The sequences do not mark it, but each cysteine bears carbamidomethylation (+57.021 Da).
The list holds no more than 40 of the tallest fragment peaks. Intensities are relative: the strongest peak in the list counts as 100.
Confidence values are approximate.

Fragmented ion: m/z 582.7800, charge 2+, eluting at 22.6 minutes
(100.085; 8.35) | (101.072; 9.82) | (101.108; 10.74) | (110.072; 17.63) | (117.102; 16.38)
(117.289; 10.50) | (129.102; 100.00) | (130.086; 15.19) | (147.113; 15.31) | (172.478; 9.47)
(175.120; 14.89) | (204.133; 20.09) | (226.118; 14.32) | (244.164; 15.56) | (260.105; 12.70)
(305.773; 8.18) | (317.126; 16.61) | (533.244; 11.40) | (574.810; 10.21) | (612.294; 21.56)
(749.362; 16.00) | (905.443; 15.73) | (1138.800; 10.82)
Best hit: VCGVHGTSYGK
Match probability: 99%
Alternative assignments: none
Calculated monoisotopic mass: 1163.5393 Da | Mass error: +5.2 ppm | Protein match: Protein mono-ADP-ribosyltransferase PARP12 (PARP12, Q9H0J9) | Protein positions: 583-593 | Protein's organism: Homo sapiens | Neutral mass: 1163.545 Da
What each peak is: 147.113 (y1) | 204.133 (y2) | 612.294 (y6) | 905.443 (y9) | 533.244 (y10^2) | 260.105 (b2) | 317.126 (b3) | 129.102 (y1-18) | 130.086 (y1-17) | 101.108 (K immonium) | 110.072 (H immonium)

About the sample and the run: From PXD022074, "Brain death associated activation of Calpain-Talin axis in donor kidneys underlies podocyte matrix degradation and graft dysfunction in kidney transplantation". This one is from Homo sapiens. Sample details: run type: fraction series; material: kidney cortex biopsy, pooled; fraction: gel slice 10. Digested with trypsin. Data acquired on Q Exactive HF.